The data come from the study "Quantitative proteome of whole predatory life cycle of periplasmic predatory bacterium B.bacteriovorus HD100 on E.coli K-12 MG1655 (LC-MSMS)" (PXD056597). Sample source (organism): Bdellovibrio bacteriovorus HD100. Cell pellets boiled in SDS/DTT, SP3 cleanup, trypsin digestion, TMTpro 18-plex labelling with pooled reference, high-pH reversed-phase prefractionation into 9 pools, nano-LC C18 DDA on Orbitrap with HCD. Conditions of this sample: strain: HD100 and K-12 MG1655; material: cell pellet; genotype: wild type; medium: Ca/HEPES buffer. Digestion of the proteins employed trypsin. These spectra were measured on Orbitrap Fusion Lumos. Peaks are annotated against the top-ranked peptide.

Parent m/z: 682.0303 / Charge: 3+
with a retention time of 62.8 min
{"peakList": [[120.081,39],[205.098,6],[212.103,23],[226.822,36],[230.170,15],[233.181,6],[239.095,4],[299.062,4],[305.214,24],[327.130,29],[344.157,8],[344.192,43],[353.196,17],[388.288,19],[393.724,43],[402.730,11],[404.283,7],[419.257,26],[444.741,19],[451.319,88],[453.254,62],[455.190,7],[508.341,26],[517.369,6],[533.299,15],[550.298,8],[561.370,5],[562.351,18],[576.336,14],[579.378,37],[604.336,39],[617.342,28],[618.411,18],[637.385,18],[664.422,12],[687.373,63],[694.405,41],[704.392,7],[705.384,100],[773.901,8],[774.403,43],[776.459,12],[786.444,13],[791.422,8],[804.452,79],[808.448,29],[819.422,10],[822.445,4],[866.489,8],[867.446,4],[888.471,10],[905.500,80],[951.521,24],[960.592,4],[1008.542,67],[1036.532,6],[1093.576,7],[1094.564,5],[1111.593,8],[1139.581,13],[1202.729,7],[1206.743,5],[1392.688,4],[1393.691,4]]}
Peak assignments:
451.32 → y1+ +K(tmtpro)
579.38 → y2+ +Q
694.41 → y3+ +D
808.45 → y4+ +N
905.50 → y5+ +P
453.25 → y5++
1036.53 → y6+ +M
419.26 → b1+ +(tmtpro)-N
533.30 → b3+ +GG
604.34 → b4+ +A
705.38 → b5+ +T
804.45 → b6+ +V
951.52 → b7+ +F
1008.54 → b8+ +G
1139.58 → b9+ +M
561.37 → y2-H2O+
562.35 → y2-NH3+
791.42 → y4-NH3+
888.47 → y5-NH3+
444.74 → y5-NH3++
687.37 → b5-H2O+
786.44 → b6-H2O+
776.46 → a6+
1111.59 → a9+
205.10 → internal FG
212.10 → internal PN
327.13 → internal PND
455.19 → internal PNDQ
120.08 → immonium F
305.21 → tag ion
Matches:
#1 (tmtpro)-NGGATVFGMPNDQK(tmtpro)	0.99
Modified residues: a TMTpro tag on the N-terminus and a TMTpro tag on K14; Calculated mass: 2043.0705 Da; Share of listed intensity explained: 68%; Protein match: 2-methylcitrate dehydratase (Bd2500, Q6MKA6); Position in protein: 76-89; Organism: Bdellovibrio bacteriovorus; Neutral mass: 2043.069 Da; Residues whose order the peaks leave open: none